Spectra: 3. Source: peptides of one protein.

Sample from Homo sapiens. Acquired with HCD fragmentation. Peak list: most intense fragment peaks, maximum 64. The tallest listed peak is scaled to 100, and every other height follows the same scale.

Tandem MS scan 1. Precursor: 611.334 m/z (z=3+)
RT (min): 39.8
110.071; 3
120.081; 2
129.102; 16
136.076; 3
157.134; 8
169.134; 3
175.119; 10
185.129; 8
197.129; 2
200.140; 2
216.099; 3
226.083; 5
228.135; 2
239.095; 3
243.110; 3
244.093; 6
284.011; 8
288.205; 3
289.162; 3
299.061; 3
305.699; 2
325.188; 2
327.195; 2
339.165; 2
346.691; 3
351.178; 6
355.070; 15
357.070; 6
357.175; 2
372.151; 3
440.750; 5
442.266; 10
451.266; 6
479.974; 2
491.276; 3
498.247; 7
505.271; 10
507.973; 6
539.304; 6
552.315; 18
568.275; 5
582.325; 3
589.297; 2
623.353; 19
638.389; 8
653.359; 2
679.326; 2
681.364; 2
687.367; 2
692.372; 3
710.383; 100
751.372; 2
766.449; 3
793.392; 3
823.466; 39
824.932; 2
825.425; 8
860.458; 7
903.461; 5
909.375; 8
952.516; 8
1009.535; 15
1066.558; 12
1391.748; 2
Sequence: LAKEPVQNEISATYIR (confident)
Fragment annotation:
175.12 → y1
288.21 → y2
451.27 → y3
552.32 → y4
623.35 → y5
710.38 → y6
823.47 → y7
952.52 → y8
1066.56 → y9
185.13 → b2
442.27 → b4
638.39 → b6
766.45 → b7
440.75 → b8(2+)
1009.54 → b9
505.27 → b9(2+)
692.37 → y6-H2O
346.69 → y6-H2O(2+)
589.30 → y10-NH3(2+)
687.37 → y12-NH3(2+)
157.13 → a2
169.13 → int PV-CO
197.13 → int PV
200.14 → int AK
216.10 → int NE-CO
226.08 → int NE-H2O
228.14 → int VQ
243.11 → int QN
244.09 → int NE
325.19 → int PVQ
339.17 → int NEI-H2O
357.18 → int NEI
372.15 → int QNE
568.28 → int PVQNE
681.36 → int PVQNEI
136.08 → Y immonium

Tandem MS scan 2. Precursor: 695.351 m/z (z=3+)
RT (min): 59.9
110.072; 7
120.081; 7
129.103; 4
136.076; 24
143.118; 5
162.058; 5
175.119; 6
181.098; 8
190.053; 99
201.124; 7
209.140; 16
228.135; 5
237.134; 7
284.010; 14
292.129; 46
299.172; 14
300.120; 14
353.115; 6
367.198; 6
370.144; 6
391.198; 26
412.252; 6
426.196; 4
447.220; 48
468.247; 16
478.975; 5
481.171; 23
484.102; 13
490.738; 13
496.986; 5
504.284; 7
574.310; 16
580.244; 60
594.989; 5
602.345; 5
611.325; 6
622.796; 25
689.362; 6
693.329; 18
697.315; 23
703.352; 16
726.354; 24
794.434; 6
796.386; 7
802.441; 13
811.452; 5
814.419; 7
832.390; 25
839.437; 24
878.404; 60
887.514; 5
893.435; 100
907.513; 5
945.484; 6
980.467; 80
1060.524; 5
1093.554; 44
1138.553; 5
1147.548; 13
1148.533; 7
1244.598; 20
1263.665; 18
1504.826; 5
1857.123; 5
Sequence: (+42.01)-M(+15.99)YQVIQGIISPVNDTYGK (confident)
Fragment annotation:
367.20 → y3
468.25 → y4
697.32 → y6
796.39 → y7
893.44 → y8
447.22 → y8(2+)
980.47 → y9
490.74 → y9(2+)
1093.55 → y10
1263.67 → y12
802.44 → y15(2+)
190.05 → b1
353.12 → b2
481.17 → b3
580.24 → b4
693.33 → b5
878.40 → b7
129.10 → y1-H2O
162.06 → a1
201.12 → int IS
228.14 → int QV
292.13 → int YQ
299.17 → int IQG
391.20 → int YQV
426.20 → int PVND
504.28 → int YQVI
136.08 → Y immonium

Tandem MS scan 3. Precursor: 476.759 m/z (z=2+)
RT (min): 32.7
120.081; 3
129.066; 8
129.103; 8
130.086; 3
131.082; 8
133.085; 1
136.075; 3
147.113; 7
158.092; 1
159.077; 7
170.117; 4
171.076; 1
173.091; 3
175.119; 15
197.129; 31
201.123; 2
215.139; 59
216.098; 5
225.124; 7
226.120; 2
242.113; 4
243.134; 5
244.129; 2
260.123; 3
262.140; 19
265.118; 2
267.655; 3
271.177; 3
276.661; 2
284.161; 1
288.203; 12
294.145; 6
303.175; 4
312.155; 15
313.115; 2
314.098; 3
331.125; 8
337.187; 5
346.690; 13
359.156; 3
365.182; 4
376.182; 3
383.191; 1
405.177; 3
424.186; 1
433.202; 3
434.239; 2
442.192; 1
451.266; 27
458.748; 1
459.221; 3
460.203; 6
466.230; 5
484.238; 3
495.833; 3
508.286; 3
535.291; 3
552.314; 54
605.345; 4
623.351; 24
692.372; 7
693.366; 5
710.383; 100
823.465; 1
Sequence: EISATYIR (confident)
Fragment annotation:
175.12 → y1
288.20 → y2
451.27 → y3
552.31 → y4
276.66 → y4(2+)
623.35 → y5
710.38 → y6
823.47 → y7
243.13 → b2
158.09 → y1-NH3
271.18 → y2-NH3
434.24 → y3-NH3
535.29 → y4-NH3
267.66 → y4-H2O(2+)
605.35 → y5-H2O
303.18 → y5-H2O(2+)
692.37 → y6-H2O
346.69 → y6-H2O(2+)
225.12 → b2-H2O
312.16 → b3-H2O
383.19 → b4-H2O
484.24 → b5-H2O
215.14 → a2
131.08 → int SA-CO
159.08 → int SA
173.09 → int AT
201.12 → int IS
242.11 → int SAT-H2O
260.12 → int SAT
265.12 → int TY
136.08 → Y immonium

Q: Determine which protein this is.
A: Nicotinamide/nicotinic acid mononucleotide adenylyltransferase 3 (NMNAT3, Q96T66).

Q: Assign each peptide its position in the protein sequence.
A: MYQVIQGIISPVNDTYGK (38-55), LAKEPVQNEISATYIR (191-206), EISATYIR (199-206).

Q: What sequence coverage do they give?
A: Covered residues: 34/252 (13%).